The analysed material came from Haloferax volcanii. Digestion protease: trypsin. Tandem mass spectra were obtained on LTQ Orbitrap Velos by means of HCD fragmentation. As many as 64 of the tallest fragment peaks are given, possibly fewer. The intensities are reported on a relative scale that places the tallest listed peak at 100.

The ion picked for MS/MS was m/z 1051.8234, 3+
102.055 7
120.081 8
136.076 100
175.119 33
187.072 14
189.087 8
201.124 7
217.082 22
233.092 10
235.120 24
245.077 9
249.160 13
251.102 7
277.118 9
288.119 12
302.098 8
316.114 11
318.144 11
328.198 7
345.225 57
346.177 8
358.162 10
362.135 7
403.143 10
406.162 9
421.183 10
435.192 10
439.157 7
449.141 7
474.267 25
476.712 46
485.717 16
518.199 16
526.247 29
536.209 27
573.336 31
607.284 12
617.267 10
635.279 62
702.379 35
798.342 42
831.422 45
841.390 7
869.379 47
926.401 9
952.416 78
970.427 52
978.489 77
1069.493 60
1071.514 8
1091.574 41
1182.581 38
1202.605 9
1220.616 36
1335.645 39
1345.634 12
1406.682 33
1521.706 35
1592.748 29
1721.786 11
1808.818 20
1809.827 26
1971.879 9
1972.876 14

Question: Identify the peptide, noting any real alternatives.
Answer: PHGEDVYATVLYSEADADELFEEVEGLR, 95% / HPGEDVYATVLYSEADADELFEEVEGLR, 5%

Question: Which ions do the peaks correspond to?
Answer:
- y1, 175.119
- y3, 345.225
- y4, 474.267
- y5, 573.336
- y6, 702.379
- y7, 831.422
- y8, 978.489
- y9, 1091.574
- y10, 1220.616
- y11, 1335.645
- y12, 1406.682
- y13, 1521.706
- y14, 1592.748
- y15, 1721.786
- y16, 1808.818
- y17, 1971.879
- b2, 235.120
- b4, 421.183
- b5, 536.209
- b6, 635.279
- b6++, 318.144
- b7, 798.342
- b8, 869.379
- b8++, 435.192
- b9, 970.427
- b9++, 485.717
- b10, 1069.493
- b11, 1182.581
- b12, 1345.634
- y3-NH3, 328.198
- y10-H2O, 1202.605
- b5-H2O, 518.199
- b6-H2O, 617.267
- b9-H2O, 952.416
- b9-H2O++, 476.712
- b10-H2O++, 526.247
- a6, 607.284
- a8, 841.390
- int(GE), 187.072
- int(SE-CO), 189.087
- int(TV), 201.124
- int(SE), 217.082
- int(YS-H2O), 233.092
- int(ED), 245.077
- int(YS), 251.102
- int(FE), 277.118
- int(SEA), 288.119
- int(GED), 302.098
- int(EAD), 316.114
- int(DEL), 358.162
- int(SEAD), 403.143
- int(FEE), 406.162
- int(HGED), 439.157
- immonium E, 102.055
- immonium F, 120.081
- immonium Y, 136.076
- y16 M+1, 1809.827
- y17 M+1, 1972.876

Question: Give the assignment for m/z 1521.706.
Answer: The annotation at m/z 1521.706 is y13, which stands for the last 13 residues (DADELFEEVEGLR), charge 1+.

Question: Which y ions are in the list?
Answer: y1, y3, y4, y5, y6, y7, y8, y9, y10, y11, y12, y13, y14, y15, y16 and y17.

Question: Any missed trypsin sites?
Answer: Missed cleavages: none.

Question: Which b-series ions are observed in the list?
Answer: b2, b4, b5, b6, b7, b8, b9, b10, b11 and b12.